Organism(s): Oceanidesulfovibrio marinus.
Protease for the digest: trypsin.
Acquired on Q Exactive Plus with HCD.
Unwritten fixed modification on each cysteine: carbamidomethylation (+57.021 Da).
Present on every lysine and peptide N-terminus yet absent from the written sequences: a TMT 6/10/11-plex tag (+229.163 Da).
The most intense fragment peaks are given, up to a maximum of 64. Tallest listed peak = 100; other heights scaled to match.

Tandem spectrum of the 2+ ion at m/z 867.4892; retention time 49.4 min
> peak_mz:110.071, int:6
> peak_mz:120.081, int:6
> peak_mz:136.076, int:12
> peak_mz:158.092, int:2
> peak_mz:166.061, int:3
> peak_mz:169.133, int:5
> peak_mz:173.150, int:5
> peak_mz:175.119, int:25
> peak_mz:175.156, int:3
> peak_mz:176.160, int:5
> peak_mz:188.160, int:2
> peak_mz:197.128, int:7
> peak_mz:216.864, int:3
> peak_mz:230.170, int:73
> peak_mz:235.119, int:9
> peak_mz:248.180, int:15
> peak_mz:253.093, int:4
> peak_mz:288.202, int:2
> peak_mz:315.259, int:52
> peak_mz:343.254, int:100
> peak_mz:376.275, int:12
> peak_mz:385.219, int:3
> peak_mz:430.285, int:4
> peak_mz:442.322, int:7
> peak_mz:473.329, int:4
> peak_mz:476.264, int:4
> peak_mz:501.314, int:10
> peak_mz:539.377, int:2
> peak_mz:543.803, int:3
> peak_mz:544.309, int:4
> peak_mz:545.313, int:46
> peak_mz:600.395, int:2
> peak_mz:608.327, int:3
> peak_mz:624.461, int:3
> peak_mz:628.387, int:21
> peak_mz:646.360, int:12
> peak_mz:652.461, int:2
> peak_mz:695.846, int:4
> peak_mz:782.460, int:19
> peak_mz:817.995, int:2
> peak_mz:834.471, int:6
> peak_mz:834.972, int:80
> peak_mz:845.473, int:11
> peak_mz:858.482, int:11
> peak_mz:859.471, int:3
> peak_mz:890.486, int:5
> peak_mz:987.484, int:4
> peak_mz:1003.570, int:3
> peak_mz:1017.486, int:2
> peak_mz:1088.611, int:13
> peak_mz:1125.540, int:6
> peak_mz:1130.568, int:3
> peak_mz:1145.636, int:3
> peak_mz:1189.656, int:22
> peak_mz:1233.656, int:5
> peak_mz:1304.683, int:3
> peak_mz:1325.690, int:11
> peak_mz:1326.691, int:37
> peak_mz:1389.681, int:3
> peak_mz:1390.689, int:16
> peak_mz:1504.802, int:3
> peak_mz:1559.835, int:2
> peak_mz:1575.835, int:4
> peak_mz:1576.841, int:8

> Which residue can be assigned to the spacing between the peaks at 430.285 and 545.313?
Gap: 115.028 | Match: aspartate (D) | Residue mass: 115.027

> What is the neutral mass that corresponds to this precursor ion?
Neutral mass: 1732.964 Da; formula: (m/z − 1.00728) × 2.

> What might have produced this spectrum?
1) LSDTPFLTEVNIR - 0.99

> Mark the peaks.
b1 = 343.254, tag ion = 230.170, a1 = 315.259, b3 = 545.313, y1 = 175.119, y10 = 1189.656, y9 = 1088.611, b4 = 646.360, precursor-H2O^2 = 858.482, y4 = 501.314, imm. F = 120.081, b9 = 1233.656, b6 = 890.486, b2 = 430.285, b7 = 1003.570, y3-NH3 = 385.219, y11 = 1304.683, y2 = 288.202, y1-NH3 = 158.092

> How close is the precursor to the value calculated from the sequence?
By calculation the m/z is 867.4854, which means an error of +4.4 ppm.

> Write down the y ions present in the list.
y1, y2, y4, y9, y10 and y11.